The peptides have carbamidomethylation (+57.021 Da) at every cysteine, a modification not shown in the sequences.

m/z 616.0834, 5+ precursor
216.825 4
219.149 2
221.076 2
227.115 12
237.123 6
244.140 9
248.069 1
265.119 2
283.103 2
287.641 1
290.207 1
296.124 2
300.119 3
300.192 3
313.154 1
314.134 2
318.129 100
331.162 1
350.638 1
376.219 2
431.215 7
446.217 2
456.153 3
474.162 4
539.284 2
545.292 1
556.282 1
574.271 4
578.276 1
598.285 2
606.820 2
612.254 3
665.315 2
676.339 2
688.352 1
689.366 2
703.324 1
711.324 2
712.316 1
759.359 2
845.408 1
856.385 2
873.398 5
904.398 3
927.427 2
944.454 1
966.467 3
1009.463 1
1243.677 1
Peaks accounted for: 376.219 y3 +TQK, 539.284 y4 +Y, 676.339 y5 +H, 927.427 y7 +HN, 556.282 y9++ +AL, 244.140 b2 +SR, 446.217 b3 +W[+15.9949], 574.271 b4 +Q, 287.641 b4++, 759.359 b6 +QG, 873.398 b7 +N, 227.115 b2-NH3, 856.385 b7-NH3
Top candidate: SRW[+15.9949]QQGNVFSCSVM[+15.9949]HEALHNHYTQK
Match probability: 35%
Next best: none close
Precursor neutral mass: 3075.381 Da

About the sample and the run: The sample derives from Homo sapiens. The sample: material: wound fluid; clinical group: fingertip amputation wound; treatment: silicone finger cap. The protease here was trypsin. The instrument used was Q Exactive HF.